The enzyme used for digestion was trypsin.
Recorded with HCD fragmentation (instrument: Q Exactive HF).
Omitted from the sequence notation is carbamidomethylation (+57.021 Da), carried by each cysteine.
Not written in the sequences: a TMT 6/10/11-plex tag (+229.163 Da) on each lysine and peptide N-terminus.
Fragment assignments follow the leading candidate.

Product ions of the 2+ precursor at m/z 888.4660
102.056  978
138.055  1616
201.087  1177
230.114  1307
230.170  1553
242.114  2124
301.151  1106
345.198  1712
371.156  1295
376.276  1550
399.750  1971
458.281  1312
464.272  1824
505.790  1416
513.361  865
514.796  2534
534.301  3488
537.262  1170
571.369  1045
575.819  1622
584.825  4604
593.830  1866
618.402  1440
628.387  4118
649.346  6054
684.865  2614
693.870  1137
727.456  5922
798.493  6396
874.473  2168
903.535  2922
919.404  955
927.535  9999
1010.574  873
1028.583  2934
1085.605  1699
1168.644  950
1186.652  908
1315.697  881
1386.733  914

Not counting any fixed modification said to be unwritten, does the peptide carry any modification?
No, there is none to report.

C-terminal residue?
G (glycine).

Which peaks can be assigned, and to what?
{"513.361": "b3 +AVL", "628.387": "b4 +D", "727.456": "b5 +V", "798.493": "b6 +A", "927.535": "b7 +E", "1028.583": "b8 +T", "1085.605": "b9 +G", "1186.652": "b10 +T", "1315.697": "b11 +E", "1386.733": "b12 +A", "230.114": "y3-H2O", "301.151": "y4-H2O", "1010.574": "b8-H2O", "1168.644": "b10-H2O", "201.087": "internal-AE", "102.056": "imm E", "230.170": "whole tag"}

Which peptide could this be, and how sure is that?
AVLDVAETGTEAAAATG (confidence 99%)

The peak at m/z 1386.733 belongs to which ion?
Ion: b12. m/z: 1386.733. Corresponds to the first 12 residues (AVLDVAETGTEA), charge 1+.

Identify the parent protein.
Serine protease inhibitor A3G (Serpina3g, Q5I2A0), residues 349 to 365; the same sequence is also encoded elsewhere (other genes: 4).